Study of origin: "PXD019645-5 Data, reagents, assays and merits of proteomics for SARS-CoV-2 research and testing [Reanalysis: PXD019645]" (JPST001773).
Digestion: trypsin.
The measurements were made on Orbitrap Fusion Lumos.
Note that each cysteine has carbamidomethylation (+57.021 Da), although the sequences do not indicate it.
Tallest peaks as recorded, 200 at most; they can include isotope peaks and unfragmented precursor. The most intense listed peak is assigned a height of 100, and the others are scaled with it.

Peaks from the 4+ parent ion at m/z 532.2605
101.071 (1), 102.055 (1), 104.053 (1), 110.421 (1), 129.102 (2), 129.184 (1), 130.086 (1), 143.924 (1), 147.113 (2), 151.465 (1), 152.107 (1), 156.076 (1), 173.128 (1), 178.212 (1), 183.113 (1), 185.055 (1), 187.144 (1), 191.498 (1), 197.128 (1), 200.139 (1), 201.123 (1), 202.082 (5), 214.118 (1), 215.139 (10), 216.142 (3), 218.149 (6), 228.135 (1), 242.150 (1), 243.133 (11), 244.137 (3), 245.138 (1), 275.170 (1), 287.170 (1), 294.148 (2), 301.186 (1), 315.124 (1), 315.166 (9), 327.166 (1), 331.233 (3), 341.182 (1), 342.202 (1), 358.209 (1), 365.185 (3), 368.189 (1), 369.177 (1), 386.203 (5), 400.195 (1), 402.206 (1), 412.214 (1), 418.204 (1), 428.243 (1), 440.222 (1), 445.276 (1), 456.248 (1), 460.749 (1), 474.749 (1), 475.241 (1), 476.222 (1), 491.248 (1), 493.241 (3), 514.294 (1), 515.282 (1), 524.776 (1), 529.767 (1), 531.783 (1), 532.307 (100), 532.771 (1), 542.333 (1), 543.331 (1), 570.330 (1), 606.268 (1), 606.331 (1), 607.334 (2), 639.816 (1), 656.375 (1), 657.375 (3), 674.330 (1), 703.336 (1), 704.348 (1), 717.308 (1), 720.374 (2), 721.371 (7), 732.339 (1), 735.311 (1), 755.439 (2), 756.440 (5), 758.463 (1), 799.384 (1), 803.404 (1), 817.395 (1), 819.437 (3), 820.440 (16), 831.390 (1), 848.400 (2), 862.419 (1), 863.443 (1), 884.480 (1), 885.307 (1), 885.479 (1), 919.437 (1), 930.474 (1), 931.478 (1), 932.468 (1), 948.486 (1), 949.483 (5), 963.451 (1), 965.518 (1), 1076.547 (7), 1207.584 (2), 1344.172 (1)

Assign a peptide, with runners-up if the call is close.
TLSHHASTLQMALEDSEQK
Confidence in the match: firm, 99%
Competing matches: none found

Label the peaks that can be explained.
- 215.139: b2
- 315.166: b6-H2O^2
- 1076.547: b10
- 386.203: y3-H2O
- 216.142: b2+i
- 147.113: y1
- 848.400: y7
- 1207.584: b11
- 129.102: y1-H2O
- 735.311: y6
- 474.749: b9^2
- 930.474: b9-H2O
- 817.395: b8-H2O
- 931.478: b9-H2O+i
- 948.486: b9
- 102.055: imm E
- 104.053: imm M
- 491.248: y4
- 606.268: y5
- 130.086: y1-NH3
- 187.144: a2
- 101.071: imm Q
- 275.170: y2
- 919.437: y8
- 197.128: b2-H2O
- 529.767: b10-H2O^2
- 717.308: y6-H2O
- 418.204: b8^2
- 475.241: internal LSHH
- 639.816: b12^2